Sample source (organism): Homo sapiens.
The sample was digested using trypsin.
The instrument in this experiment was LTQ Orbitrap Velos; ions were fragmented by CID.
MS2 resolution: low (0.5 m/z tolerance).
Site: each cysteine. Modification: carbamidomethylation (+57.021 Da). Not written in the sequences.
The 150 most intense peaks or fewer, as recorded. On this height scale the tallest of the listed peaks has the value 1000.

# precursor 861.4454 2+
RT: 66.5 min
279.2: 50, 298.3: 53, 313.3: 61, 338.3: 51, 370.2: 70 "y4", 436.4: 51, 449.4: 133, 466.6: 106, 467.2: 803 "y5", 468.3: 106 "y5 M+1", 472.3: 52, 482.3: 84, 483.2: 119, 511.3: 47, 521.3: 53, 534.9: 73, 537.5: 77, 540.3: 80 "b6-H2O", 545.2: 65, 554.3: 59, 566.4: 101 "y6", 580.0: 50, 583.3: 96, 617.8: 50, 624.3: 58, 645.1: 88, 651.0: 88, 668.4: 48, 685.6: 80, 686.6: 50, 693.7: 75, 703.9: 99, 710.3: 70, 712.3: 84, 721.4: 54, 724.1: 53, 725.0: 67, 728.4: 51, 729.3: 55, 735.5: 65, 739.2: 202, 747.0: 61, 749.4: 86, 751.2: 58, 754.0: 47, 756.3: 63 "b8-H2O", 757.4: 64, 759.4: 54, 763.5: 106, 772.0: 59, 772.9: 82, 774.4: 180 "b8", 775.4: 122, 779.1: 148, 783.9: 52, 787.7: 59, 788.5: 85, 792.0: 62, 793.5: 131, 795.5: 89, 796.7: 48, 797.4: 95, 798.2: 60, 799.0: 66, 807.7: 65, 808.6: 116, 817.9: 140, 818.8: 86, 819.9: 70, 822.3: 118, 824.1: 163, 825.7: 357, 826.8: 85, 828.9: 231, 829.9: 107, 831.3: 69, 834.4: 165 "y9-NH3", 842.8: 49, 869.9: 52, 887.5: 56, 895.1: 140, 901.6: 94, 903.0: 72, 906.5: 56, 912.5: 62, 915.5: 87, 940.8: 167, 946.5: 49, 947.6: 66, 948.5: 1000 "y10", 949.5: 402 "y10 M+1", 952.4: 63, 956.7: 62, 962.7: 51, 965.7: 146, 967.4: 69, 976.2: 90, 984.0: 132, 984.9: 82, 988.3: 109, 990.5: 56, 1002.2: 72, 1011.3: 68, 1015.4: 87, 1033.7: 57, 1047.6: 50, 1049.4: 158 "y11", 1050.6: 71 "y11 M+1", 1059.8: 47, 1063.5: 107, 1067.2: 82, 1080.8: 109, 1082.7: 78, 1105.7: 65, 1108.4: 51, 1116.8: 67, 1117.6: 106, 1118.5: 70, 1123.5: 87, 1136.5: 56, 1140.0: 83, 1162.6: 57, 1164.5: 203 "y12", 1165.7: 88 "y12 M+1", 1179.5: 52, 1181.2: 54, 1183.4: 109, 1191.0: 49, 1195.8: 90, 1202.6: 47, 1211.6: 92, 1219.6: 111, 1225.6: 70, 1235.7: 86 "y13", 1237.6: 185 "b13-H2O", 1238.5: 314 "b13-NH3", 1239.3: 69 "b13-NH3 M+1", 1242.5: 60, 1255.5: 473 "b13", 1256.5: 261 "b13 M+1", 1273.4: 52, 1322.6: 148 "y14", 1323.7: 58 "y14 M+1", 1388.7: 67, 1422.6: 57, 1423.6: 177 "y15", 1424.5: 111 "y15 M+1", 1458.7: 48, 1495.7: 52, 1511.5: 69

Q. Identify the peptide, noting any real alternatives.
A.
1) NLATSADTPPSTVPGTGK(+8): near certain, 99%

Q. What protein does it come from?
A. Serine/threonine-protein kinase SMG1 (SMG1, Q96Q15), residues 3566 to 3583.

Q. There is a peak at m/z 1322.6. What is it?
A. m/z 1322.6 is identified as y14, representing the last 14 residues (SADTPPSTVPGTGK), charge 1+.

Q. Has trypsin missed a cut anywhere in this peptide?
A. None.